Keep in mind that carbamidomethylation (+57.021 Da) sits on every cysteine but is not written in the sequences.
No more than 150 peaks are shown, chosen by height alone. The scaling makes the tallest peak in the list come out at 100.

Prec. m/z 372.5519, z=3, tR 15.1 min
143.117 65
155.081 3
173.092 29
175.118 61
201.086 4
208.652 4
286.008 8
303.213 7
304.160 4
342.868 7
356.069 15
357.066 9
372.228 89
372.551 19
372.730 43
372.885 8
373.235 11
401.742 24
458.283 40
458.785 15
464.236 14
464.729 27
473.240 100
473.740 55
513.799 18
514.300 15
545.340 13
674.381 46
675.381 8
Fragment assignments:
175.118 y1
303.213 y2
208.652 y3^2
545.340 y4
674.381 y5
401.742 y6^2
458.283 y7^2
201.086 b2
513.799 y8-H2O^2
173.092 a2
372.551 p^3
372.885 p^3 isotope
458.785 y7^2 isotope
514.300 y8-H2O^2 isotope
675.381 y5 isotope
Plausible peptides:
#1 AELKEQ[Deamidated]LKR, 98%
Modified residues: deamidation on Q6; Formula: C48H86N14O16; Calculated mass: 1114.6346 Da; Error: -0.7 ppm; Share of listed intensity explained: 41%; Observed mass: 1114.634 Da; Order taken from the database: A1-E2

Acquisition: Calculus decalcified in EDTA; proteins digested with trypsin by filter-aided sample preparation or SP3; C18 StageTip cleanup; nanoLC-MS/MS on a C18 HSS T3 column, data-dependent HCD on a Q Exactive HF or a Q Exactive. Conditions of this sample: organism: Homo sapiens; material: dental calculus (ancient). Protease: trypsin. MS/MS acquired on Q Exactive HF.